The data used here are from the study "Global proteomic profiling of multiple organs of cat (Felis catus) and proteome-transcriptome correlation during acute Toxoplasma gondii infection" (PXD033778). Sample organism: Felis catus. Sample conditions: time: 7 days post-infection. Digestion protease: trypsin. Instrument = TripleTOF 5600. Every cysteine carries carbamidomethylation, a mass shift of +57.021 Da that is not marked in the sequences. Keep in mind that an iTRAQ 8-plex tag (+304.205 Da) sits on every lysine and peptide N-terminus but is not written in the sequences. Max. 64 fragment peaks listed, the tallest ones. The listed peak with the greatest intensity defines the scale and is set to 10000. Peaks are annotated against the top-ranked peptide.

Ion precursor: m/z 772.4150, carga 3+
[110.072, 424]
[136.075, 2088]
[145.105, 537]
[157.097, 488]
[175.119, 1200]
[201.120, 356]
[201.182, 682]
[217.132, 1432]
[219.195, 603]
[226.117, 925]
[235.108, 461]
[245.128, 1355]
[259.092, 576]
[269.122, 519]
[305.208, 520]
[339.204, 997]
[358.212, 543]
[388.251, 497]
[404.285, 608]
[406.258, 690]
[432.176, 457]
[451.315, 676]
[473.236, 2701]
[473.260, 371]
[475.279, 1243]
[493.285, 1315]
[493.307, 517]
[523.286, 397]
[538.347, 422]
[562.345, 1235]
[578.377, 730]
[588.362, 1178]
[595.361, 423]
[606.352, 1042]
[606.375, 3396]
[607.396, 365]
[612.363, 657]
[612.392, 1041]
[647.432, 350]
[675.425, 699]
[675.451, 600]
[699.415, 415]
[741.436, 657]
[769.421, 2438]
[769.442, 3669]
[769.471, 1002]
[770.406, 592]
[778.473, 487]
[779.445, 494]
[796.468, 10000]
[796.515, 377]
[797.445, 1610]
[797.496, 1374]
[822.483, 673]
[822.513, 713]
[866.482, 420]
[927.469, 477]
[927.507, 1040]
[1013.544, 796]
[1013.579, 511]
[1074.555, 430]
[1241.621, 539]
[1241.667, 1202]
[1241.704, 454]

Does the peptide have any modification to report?
No, none to report.

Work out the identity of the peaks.
y1 +R at 175.119, y5 at 612.392, y6 +S at 699.415, y7 +P at 796.468, y8 +M at 927.507, b1 +T at 406.258, b2 +S at 493.285, b3 +I at 606.375, b4 +Y at 769.442, b5 +P at 866.482, b6 +F at 1013.544, b8 +LD at 1241.667, y5-NH3 at 595.361, y7-NH3 at 779.445, b2-H2O at 475.279, b3-H2O at 588.362, a3 at 578.377, int PF-CO at 217.132, int PQ at 226.117, int PF at 245.128, int PQL at 339.204, int PFL at 358.212, int PFLD at 473.236, int PSPQL at 523.286, Imm-Y at 136.075

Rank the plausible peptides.
TSIYPFLDFMPSPQLVR
Estimated probability: 0.99